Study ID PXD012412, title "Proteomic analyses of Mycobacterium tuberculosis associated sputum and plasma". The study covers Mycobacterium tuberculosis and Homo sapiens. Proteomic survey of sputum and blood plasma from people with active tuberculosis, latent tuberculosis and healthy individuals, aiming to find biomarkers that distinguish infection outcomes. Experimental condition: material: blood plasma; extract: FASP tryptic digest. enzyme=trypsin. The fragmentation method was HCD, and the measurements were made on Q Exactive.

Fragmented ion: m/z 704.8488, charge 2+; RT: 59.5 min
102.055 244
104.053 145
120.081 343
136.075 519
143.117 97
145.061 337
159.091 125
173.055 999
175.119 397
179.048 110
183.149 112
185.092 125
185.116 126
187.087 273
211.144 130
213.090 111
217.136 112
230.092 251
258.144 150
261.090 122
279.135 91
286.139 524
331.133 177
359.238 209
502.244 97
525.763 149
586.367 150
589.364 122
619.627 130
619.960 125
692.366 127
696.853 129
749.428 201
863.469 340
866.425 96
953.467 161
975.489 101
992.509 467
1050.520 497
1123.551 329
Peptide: [Carbamyl]-EIMENYNIALR (probable, 90%)
Modified residues: carbamylation on the N-terminus
Elemental formula: C60H97N17O20S
Explained intensity: 58%
Precursor neutral mass: 1407.683 Da
Order not fixed by the main ion series: N7-I8, A9-L10
Fragment assignments:
102.055 244 imm. E
104.053 145 imm. M
120.081 343 unassigned
136.075 519 imm. Y
143.117 97 unassigned
145.061 337 a(1)
159.091 125 unassigned
173.055 999 b(1)
175.119 397 y(1)
179.048 110 unassigned
183.149 112 unassigned
185.092 125 unassigned
185.116 126 unassigned
187.087 273 unassigned
211.144 130 unassigned
213.090 111 unassigned
217.136 112 unassigned
230.092 251 unassigned
258.144 150 a(2)
261.090 122 internal ME
279.135 91 unassigned
286.139 524 b(2)
331.133 177 unassigned
359.238 209 y(3)
502.244 97 unassigned
525.763 149 unassigned
586.367 150 y(5)
589.364 122 unassigned
619.627 130 unassigned
619.960 125 unassigned
692.366 127 unassigned
696.853 129 unassigned
749.428 201 y(6)
863.469 340 y(7)
866.425 96 unassigned
953.467 161 unassigned
975.489 101 y(8)-NH3
992.509 467 y(8)
1050.520 497 unassigned
1123.551 329 y(9)